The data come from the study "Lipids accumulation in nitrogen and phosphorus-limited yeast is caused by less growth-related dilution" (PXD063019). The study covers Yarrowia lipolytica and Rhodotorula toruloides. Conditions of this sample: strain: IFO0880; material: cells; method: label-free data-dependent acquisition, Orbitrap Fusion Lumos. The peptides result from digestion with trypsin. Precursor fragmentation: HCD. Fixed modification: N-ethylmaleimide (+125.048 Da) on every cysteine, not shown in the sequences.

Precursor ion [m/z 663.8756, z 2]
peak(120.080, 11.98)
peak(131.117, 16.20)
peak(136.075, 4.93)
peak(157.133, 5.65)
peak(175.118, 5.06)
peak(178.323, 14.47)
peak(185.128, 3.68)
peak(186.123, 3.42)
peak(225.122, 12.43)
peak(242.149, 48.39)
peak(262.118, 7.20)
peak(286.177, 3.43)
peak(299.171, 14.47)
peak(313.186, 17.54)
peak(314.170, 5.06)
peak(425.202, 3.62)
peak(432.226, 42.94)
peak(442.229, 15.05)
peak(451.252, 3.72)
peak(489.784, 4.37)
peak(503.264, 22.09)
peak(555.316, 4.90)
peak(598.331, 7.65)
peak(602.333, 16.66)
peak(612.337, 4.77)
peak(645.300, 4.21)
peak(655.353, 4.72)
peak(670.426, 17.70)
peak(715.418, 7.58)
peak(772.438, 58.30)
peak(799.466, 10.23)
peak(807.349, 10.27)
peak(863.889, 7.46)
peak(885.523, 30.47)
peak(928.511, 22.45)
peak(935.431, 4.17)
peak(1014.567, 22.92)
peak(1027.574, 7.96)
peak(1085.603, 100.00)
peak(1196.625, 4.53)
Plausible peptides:
#1 LQAELGIVAPGMK | 99%
Elemental formula: C59H103N15O17S | Mass error: -0.8 ppm | Explained intensity: 69% | Backbone bonds with an ion: 8 of 12 | Measured neutral mass: 1325.737 Da | Residues whose order the peaks leave open: L1-Q2, P10-K13
Ion assignments: 225.122 is b(2)-NH3, 242.149 is b(2), 313.186 is b(3), 314.170 is internal-AEL, 425.202 is b(4)-NH3, 432.226 is y(4), 442.229 is b(4), 503.264 is y(5), 555.316 is b(5), 598.331 is y(12)-H2O++, 602.333 is y(6), 612.337 is b(6), 715.418 is y(7), 772.438 is y(8), 885.523 is y(9), 1014.567 is y(10), 1085.603 is y(11), 1196.625 is y(12)-NH3